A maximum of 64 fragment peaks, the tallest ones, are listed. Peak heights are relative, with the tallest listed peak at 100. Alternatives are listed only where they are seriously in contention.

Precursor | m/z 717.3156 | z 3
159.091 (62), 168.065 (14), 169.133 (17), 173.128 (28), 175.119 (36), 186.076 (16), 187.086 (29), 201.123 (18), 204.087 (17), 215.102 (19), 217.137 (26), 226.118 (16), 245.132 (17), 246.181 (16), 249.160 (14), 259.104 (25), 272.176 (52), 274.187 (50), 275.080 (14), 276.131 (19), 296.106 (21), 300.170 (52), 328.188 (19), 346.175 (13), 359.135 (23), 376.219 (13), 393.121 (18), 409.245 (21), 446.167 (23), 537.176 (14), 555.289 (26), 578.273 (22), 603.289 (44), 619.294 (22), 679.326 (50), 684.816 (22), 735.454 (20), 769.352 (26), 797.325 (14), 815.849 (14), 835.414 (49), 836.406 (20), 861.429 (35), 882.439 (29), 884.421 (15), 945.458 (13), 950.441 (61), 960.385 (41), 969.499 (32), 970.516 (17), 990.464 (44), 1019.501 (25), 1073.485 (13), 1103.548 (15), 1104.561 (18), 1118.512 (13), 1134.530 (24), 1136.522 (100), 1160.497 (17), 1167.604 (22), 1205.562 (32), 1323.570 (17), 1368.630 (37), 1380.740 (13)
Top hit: SGNC(+57.02)YSIYADHLNMDYVK - 99%
Elemental formula: C93H136N24O31S2 | Theoretical neutral mass: 2148.9245 Da | Precursor error: +0.2 ppm | Bond coverage: 9 of 17 | Termini: one end was not made by the enzyme
Assignments: 246.18 (y2+) | 259.10 (b3+) | 409.25 (y3+) | 603.29 (y10++) | 684.82 (y11++) | 769.35 (y6+) | 882.44 (y7+) | 1019.50 (y8+) | 1134.53 (y9+) | 1205.56 (y10+) | 1368.63 (y11+)

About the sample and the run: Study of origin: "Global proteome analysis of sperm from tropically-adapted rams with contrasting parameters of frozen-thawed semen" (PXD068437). The sample is from Ovis aries. Recorded for this sample: strain: hair sheep. Cleaved with trypsin. Instrument of acquisition: Q Exactive Plus.